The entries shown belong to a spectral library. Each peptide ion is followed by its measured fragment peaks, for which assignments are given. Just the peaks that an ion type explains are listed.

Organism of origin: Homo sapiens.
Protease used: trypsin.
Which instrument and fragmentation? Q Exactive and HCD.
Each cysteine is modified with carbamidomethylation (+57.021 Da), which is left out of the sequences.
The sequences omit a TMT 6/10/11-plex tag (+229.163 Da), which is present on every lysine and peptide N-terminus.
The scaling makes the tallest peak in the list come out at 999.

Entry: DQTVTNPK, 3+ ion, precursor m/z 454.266
216.098	45	internal TN
230.170	507	cleaved tag
237.168	220	y2^2+
345.197	217	b1
376.275	576	y1
445.262	88	a2
473.256	341	b2
473.328	999	y2
546.308	220	a3
556.293	237	b3-H2O
574.303	559	b3
587.371	65	y3
645.375	89	a4
673.372	107	b4
688.416	77	y4
756.405	80	b5-H2O
Confidence: confident

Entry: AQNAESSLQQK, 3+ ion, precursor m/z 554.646
201.087	39	internal AE
230.170	527	cleaved tag
244.157	39	y2-NH3^2+
273.212	49	a1
301.207	232	b1
376.276	999	y1
429.266	416	b2
487.307	315	y2-NH3
504.334	689	y2
515.312	93	a3
543.309	873	b3
586.350	112	a4
614.344	530	b4
615.367	458	y3-NH3
632.393	483	y3
715.393	120	a5
743.389	450	b5
745.476	50	y4
812.411	180	b6-H2O
830.418	252	b6
832.506	37	y5
889.459	96	a7
899.443	352	b7-H2O
917.453	243	b7
919.539	51	y6
Confidence: confident

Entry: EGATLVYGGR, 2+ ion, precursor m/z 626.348
136.076	348	Y immonium
158.092	274	y1-NH3
175.119	347	y1
215.114	113	y2-NH3
215.139	39	internal TL
221.092	31	internal YG
230.114	30	internal GAT
230.170	999	cleaved tag
232.140	46	y2
272.135	261	y3-NH3
278.113	37	internal YGG
289.162	131	y3
331.217	265	a1
343.197	108	internal GATL
359.212	294	b1
416.234	177	b2
435.199	327	y4-NH3
452.225	208	y4
459.277	114	a3
487.273	223	b3
551.294	123	y5
560.325	113	a4
570.308	188	b4-H2O
588.319	738	b4
617.345	76	prec-H2O^2+
664.380	103	y6
673.410	219	a5
683.393	156	b5-H2O
701.403	964	b5
765.424	41	y7
772.477	98	a6
800.472	571	b6
836.464	44	y8
893.485	521	y9
963.536	103	b7
1020.552	37	b8
Confidence: confident

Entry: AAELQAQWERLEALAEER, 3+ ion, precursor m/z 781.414
158.092	184	y1-NH3
159.092	377	W immonium
175.119	869	y1
200.103	47	internal QA
201.087	152	internal AE
230.170	820	cleaved tag
273.212	187	a1
286.151	77	y2-H2O
287.136	147	y2-NH3
301.207	333	b1
304.162	999	y2
314.171	84	internal AEL
316.129	43	internal WE
344.250	74	a2
372.243	168	b2
433.205	78	y3
473.293	138	a3
501.287	758	b3
504.242	111	y4
543.798	145	y9^2+
614.370	393	b4
688.363	314	y6
706.879	42	b10^2+
714.433	95	a5
742.429	381	b5
813.468	295	b6
817.405	195	y7
827.941	255	b12^2+
863.462	273	b13^2+
864.935	89	y14^2+
920.003	231	b14^2+
921.481	95	y15^2+
930.489	215	y8
941.528	255	b7
955.519	217	b15^2+
1020.042	206	b16^2+
1021.517	156	y17^2+
1069.561	97	y9-NH3
1198.603	158	y10-NH3
1384.696	159	y11-NH3
1583.784	99	y13-NH3
Confidence: confident

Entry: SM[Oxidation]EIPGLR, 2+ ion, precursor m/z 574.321
158.092	28	y1-NH3
175.119	193	y1
230.170	364	cleaved tag
289.207	76	a1
317.202	32	b1
400.238	13	b2-CH4SO
425.250	133	y4-NH3
442.276	73	y4
529.282	181	b3-CH4SO
542.321	999	prec-CH4SO^2+
555.362	107	y5
593.281	61	b3
642.367	115	b4-CH4SO
684.402	35	y6
706.365	30	b4
739.417	14	b5-CH4SO
767.441	48	y7-CH4SO
796.439	80	b6-CH4SO
909.521	13	b7-CH4SO
Confidence: confident